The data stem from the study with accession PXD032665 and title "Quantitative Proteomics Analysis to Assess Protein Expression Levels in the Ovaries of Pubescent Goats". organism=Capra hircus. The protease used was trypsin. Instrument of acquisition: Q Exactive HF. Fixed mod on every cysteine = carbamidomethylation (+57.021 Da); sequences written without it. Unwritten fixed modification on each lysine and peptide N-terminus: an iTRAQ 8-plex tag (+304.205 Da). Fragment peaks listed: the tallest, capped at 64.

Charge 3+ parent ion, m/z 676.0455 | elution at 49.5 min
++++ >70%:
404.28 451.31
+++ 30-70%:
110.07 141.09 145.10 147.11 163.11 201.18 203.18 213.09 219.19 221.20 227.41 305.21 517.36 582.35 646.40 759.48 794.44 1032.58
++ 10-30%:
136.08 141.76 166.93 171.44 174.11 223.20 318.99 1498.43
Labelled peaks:
y1 +K 451.31
y2 +M 582.35
y4 +PD 794.44
b1 +V 404.28
b2 +I 517.36
b3 +E 646.40
b4 +L 759.48
b7 +TGD 1032.58
whole tag 305.21
Proposed peptides:
#1 VIELTGDVTPDMK: 99%
Mods: only the fixed ones | Molecular formula: C75[13C]14H152N20[15N]2O28S | Theoretical neutral mass: 2025.1278 Da | Mass error: -6.4 ppm | Explained intensity: 45% | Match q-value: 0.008 | Observed mass: 2025.115 Da | Order taken from the database: T5-D7, V8-T9, P10-D11